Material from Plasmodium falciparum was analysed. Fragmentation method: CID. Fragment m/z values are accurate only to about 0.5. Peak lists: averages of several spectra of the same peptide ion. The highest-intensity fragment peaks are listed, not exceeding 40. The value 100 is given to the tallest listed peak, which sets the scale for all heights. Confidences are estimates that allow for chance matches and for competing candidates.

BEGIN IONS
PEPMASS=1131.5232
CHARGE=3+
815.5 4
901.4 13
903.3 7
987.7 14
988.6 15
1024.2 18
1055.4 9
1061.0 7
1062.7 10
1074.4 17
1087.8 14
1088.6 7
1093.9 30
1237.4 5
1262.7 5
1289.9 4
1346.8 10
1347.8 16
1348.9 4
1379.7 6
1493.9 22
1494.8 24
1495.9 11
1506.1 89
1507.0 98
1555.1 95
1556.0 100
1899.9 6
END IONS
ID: FHPLIELHPYVFPQSETENES[Phospho]FFDYVK - very low; alternatively FHPLIELHPYVFPQS[Phospho]ETENESFFDYVK - very low; alternatively FHPLIELHPYVFPQSET[Phospho]ENESFFDYVK - very low; alternatively FHPLIELHPYVFPQSETENESFFDY[Phospho]VK - very low
The site of the modification is ambiguous.
Matched peaks under the best match: y15 = 1899.9, y16²⁺ +F = 1024.2, y24²⁺ = 1506.1, y25²⁺ +P = 1555.1, b8 = 987.7, b11 +PYV = 1346.8, b12 +F = 1493.9, y15-H3PO4²⁺ = 901.4, b18-H2O²⁺ = 1074.4, b12+i = 1494.8